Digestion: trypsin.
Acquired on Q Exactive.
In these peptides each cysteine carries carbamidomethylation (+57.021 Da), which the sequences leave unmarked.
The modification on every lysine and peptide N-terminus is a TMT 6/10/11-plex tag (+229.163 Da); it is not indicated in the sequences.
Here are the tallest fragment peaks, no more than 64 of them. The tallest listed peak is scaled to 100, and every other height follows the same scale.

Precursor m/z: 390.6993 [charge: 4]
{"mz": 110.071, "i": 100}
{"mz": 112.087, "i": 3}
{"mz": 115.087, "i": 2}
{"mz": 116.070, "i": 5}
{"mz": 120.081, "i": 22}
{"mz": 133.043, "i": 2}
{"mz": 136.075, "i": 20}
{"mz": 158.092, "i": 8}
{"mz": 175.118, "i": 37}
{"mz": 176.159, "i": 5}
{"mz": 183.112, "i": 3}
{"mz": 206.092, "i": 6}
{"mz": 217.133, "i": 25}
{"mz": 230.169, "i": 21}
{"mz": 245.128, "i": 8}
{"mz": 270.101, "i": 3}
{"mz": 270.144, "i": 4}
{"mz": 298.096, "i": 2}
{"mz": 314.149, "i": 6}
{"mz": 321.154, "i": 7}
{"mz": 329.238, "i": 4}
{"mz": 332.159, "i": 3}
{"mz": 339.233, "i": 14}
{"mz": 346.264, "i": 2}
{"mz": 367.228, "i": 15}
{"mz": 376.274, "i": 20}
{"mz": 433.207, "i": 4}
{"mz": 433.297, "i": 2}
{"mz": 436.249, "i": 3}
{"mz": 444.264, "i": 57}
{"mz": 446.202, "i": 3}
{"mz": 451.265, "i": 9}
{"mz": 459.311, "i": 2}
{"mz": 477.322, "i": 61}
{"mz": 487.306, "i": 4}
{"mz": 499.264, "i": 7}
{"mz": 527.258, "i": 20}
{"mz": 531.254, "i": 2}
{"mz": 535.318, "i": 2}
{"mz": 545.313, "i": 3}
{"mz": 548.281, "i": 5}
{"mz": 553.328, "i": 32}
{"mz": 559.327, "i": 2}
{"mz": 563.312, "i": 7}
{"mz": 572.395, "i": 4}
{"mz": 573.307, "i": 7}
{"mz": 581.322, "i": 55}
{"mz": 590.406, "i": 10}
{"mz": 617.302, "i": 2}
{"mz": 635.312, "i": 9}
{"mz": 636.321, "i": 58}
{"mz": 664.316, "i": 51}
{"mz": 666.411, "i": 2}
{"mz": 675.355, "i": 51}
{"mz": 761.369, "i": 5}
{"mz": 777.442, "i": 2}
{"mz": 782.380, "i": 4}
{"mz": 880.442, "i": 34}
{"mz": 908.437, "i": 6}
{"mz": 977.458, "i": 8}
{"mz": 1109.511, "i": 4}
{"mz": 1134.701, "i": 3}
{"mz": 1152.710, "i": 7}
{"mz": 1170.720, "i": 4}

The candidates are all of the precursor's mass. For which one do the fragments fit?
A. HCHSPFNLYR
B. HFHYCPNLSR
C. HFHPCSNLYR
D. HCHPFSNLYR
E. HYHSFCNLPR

D

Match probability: 0.99
Peaks accounted for: 175.118: y1, 451.265: y3, 367.228: b1, 527.258: b2, 664.316: b3, 761.369: b4, 908.437: b5, 1109.511: b7, 158.092: y1-NH3, 321.154: y2-NH3, 548.281: y4-NH3, 635.312: y5-NH3, 782.380: y6-NH3, 977.458: b6-H2O, 339.233: a1, 499.264: a2, 636.321: a3, 880.442: a5, 217.133: internal PF-CO, 245.128: internal PF, 270.101: internal CH-CO, 298.096: internal CH, 314.149: internal PFS-H2O, 332.159: internal PFS, 446.202: internal PFSN, 110.071: imm H, 112.087: imm R-NH3, 120.081: imm F, 133.043: imm C(cam), 136.075: imm Y, 230.169: intact tag